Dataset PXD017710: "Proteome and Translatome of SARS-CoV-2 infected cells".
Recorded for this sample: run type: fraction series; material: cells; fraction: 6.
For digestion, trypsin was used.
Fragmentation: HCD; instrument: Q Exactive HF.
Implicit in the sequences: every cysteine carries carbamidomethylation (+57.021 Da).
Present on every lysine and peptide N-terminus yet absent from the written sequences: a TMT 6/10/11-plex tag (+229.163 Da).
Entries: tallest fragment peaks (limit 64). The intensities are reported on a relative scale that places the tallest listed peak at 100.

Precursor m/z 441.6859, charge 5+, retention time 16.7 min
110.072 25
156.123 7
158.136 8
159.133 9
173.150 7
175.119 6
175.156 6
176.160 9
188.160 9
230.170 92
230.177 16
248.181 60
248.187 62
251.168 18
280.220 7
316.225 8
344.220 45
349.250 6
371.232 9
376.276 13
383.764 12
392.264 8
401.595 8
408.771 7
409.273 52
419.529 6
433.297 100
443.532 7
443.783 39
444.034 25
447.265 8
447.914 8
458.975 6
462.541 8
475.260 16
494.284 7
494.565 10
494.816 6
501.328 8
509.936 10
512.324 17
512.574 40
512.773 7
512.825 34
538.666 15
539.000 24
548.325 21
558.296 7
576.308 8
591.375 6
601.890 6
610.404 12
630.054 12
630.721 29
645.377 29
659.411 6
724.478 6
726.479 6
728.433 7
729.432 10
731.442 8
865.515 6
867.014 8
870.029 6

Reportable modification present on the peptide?
Yes, the peptide carries deamidation on N7.

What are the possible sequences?
  KKEEKPN[Deamidated]GK [99%]

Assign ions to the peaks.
{"y1": 376.276, "y2": 433.297, "y3": 548.325, "y4": 645.377, "b4++": 601.890, "b4+++": 401.595, "b7+++": 591.375, "tag ion": 230.170}